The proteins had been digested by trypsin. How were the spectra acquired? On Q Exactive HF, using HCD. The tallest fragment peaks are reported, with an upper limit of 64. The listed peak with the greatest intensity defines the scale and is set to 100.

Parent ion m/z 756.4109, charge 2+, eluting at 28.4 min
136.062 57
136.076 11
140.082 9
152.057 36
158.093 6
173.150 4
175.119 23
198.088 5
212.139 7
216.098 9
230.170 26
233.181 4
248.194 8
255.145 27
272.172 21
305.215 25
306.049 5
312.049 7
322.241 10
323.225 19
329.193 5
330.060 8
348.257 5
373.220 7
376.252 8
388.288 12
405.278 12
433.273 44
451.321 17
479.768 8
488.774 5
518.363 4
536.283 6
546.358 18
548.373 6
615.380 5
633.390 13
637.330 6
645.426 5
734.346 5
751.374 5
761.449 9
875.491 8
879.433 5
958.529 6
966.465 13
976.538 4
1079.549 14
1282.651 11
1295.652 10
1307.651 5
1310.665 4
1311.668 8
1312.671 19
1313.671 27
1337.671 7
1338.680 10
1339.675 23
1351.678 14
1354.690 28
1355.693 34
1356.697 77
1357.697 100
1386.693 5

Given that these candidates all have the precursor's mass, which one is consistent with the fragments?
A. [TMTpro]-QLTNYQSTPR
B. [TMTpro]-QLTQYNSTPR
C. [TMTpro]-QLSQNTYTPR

The answer is C.

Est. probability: 99%
Fragment annotation:
ion	m/z
y1	175.119
y2	272.172
y3	373.220
y4	536.283
y5	637.330
y6	751.374
y7	879.433
y8	966.465
y9	1079.549
b1	433.273
b2	546.358
b3	633.390
b4	761.449
b5	875.491
b6	976.538
y1-NH3	158.093
y2-NH3	255.145
y6-NH3	734.346
b3-H2O	615.380
b6-H2O	958.529
a1	405.278
a2	518.363
imm. Y	136.076
tag ion	305.215